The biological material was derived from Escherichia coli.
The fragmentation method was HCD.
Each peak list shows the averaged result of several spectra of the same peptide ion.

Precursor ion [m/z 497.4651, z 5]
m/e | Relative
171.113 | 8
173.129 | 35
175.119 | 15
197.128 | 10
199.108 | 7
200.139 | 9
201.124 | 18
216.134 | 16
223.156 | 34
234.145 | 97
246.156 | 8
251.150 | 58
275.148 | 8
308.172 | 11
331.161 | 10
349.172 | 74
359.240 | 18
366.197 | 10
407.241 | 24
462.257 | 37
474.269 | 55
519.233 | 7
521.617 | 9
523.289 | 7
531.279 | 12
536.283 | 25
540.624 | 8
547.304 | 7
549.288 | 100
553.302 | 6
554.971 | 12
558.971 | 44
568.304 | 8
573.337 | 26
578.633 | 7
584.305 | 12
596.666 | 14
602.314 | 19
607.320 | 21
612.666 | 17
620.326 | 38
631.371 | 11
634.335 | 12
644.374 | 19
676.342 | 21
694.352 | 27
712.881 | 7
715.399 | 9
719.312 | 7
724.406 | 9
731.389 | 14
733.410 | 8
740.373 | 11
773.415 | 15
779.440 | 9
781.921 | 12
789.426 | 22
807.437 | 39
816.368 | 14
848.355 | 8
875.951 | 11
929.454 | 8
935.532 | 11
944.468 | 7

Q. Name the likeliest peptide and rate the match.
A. HLGVEASLKPTKWDGMLASLDSK (99%)

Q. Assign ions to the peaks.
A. internal-LG 171.11, internal-SL-CO 173.13, internal-PT 199.11, internal-SL 201.12, y2-H2O 216.13, a2 223.16, y2 234.15, b2 251.15, y5^2 275.15, b3 308.17, y3-H2O 331.16, y3 349.17, b4 407.24, y4 462.26, b14^3 521.62, y5-H2O 531.28, b5 536.28, b15^3 540.62, y5 549.29, b16^3 584.31, y6-H2O 602.31, b6 607.32, y6 620.33, b12^2 631.37, b7-H2O 676.34, b7 694.35, y7-H2O 715.40, b13^2 724.41, y7 733.41, a8 779.44, b14^2 781.92, b8-H2O 789.43, b8 807.44, b16^2 875.95, b9 935.53

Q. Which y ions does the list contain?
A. y2, y3, y4, y5, y6 and y7.

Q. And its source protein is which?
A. L-cystine-binding protein TcyJ (tcyJ, P0AEM9), residues 77 to 99.

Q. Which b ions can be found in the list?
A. b2, b3, b4, b5, b6, b7, b8, b9, b12, b13, b14, b15 and b16.